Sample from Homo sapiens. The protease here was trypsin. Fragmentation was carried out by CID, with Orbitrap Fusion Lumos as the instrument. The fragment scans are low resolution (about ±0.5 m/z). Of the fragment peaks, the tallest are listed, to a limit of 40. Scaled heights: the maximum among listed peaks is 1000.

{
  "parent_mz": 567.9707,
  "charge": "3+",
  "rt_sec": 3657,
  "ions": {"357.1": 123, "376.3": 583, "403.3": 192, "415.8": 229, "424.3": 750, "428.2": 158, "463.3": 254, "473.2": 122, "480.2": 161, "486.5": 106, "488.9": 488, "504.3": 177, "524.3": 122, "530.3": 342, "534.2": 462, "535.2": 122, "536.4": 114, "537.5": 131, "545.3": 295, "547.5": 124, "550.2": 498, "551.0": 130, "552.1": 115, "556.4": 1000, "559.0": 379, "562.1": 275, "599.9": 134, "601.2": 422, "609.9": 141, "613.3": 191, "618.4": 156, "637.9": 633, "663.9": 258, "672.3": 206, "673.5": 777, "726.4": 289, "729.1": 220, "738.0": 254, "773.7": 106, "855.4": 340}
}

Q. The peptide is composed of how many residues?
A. A total of 12 residues.

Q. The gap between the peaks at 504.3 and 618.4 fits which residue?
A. Gap: 114.1 | Match: asparagine (N) | Residue mass: 114.0

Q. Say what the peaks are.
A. 376.3 = y1 +K(tmt), 504.3 = y2 +Q, 618.4 = y3 +N, 424.3 = y5 2+ +TQ, 488.9 = y6 2+ +E, 545.3 = y7 2+ +L, 609.9 = y8 2+ +E, 738.0 = y10 2+ +QQ, 613.3 = b5, 726.4 = b6 +L, 855.4 = b7 +E, 428.2 = b7 2+, 599.9 = b10 2+ +TQN, 663.9 = b11 2+ +Q, 562.1 = prec-H2O 3+

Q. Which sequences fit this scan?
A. NLQQELETQNQK(tmt)
Posterior probability: 99%

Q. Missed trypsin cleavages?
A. Zero.

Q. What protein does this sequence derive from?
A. Kinesin-like protein KIF23 (KIF23, Q02241), residues 588 to 599.

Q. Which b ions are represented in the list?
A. b5, b6, b7, b10 and b11.

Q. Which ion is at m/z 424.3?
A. That peak, m/z 424.3, is y5 2+: the last 5 residues (TQNQK), charge 2+.